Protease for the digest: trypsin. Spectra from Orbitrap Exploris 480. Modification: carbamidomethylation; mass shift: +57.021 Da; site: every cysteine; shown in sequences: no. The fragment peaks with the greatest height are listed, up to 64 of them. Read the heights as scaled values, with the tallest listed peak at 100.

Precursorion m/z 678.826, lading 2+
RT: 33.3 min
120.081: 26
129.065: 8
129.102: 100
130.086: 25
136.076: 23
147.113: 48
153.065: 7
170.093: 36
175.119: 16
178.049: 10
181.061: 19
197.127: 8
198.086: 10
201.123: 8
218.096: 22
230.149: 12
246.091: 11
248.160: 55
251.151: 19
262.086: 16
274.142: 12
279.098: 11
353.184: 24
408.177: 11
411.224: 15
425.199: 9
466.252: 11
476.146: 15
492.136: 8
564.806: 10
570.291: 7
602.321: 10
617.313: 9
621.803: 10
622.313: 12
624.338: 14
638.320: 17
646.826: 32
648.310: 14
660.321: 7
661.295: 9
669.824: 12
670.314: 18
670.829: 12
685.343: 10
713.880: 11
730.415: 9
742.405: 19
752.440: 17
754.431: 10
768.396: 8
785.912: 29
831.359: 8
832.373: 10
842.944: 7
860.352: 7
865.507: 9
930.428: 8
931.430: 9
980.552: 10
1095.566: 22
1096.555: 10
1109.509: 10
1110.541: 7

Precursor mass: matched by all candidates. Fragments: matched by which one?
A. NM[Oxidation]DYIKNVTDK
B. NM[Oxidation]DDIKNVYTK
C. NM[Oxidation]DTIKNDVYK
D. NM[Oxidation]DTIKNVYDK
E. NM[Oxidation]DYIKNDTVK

Best fit: B
b and y ion matches: 5 for A, 12 for B, 6 for C, 7 for D and 5 for E.

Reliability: almost certain, 99%
Identified fragments: 129.102 -> y1-H2O; 130.086 -> y1-NH3; 136.076 -> imm Y; 147.113 -> y1; 198.086 -> b2-CH4SO; 230.149 -> y2-H2O; 248.160 -> y2; 262.086 -> b2; 411.224 -> y3; 492.136 -> b4; 621.803 -> y10 2+; 624.338 -> y5; 646.826 -> parent-CH4SO 2+; 669.824 -> parent-H2O 2+; 670.314 -> parent-NH3 2+; 752.440 -> y6; 865.507 -> y7; 980.552 -> y8; 1095.566 -> y9; 1109.509 -> b9